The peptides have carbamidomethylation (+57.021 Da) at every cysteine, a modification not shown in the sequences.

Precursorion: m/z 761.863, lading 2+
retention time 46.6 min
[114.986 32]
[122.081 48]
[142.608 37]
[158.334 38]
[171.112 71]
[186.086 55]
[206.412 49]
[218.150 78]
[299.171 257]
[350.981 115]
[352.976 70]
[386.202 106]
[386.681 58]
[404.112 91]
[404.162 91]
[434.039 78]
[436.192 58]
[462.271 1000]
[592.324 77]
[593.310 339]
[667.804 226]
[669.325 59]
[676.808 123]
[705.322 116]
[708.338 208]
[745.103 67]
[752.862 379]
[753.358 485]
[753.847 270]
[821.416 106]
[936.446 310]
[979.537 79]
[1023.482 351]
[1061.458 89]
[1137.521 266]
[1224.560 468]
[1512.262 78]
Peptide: LGQSNSDLDMPFAK (99%)
Monoisotopic mass: 1521.7133 Da; Backbone bonds with an ion: 11 of 13; Protein's organism: Homo sapiens; Neutral mass: 1521.711 Da; Residues whose order the peaks leave open: P11-F12, A13-K14
Annotation: 171.112 is b(2) | 186.086 is internal GQ | 218.150 is y(2) | 299.171 is b(3) | 386.202 is b(4) | 462.271 is y(4) | 593.310 is y(5) | 667.804 is y(12)-H2O²⁺ | 676.808 is y(12)²⁺ | 705.322 is y(13)²⁺ | 708.338 is y(6) | 752.862 is precursor-H2O²⁺ | 753.358 is precursor-NH3²⁺ | 821.416 is y(7) | 936.446 is y(8) | 1023.482 is y(9) | 1061.458 is b(10) | 1137.521 is y(10) | 1224.560 is y(11)

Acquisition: The sample was taken from Homo sapiens. The fragments were produced by HCD.